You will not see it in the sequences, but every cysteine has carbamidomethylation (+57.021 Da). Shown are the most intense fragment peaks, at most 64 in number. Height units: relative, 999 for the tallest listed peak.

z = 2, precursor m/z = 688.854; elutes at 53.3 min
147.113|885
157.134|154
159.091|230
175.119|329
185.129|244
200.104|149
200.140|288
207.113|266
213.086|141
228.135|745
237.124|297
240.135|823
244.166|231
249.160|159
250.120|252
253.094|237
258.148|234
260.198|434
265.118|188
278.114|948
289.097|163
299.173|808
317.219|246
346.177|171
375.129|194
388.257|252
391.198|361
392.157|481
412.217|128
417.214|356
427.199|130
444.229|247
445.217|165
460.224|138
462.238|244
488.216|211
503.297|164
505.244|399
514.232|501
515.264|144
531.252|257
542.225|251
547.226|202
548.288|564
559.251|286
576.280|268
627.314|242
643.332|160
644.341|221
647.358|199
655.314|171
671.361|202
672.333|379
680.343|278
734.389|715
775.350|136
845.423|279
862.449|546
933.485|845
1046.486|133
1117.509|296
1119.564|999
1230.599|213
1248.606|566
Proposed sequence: KEWAQSVCGALK
Confidence: confident
Other candidates: -
Modified residues: only the fixed ones; Formula: C60H97N17O18S; Calculated mass: 1375.6918 Da; Backbone bonds with an ion: 11 of 11; From protein: Hemocytin (P98092); Taxon: Bombyx mori; Observed mass: 1375.693 Da
Identified fragments: y_10 1119.564 | y_1 147.113 | y_9 933.485 | b_2-H2O 240.135 | y_7 734.389 | y_11 1248.606 | y_5 548.288 | y_8 862.449 | y_2 260.198 | b_10 1117.509 | y_8-NH3 845.423 | precursor-NH3 2+ 680.343 | y_4 388.257 | b_3 444.229 | internal AL 185.129 | b_2 258.148 | imm. W 159.091 | b_11 1230.599 | y_6 647.358 | internal CGA 289.097 | internal AL-CO 157.134 | internal AQ 200.104 | b_4 515.264 | b_9 1046.486 | b_3-NH3 427.199

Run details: Organism of origin: Bombyx mori. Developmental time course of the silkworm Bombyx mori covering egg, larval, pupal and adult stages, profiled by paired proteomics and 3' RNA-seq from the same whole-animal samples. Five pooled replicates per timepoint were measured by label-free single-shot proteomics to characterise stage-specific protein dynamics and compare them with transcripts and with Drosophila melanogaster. Recorded for this sample: material: whole animal; time: pupa, day 3 post-pupation; stage: pupa. Peptides were produced with trypsin as the protease. Spectra were acquired by HCD fragmentation; the instrument was Orbitrap Exploris 480.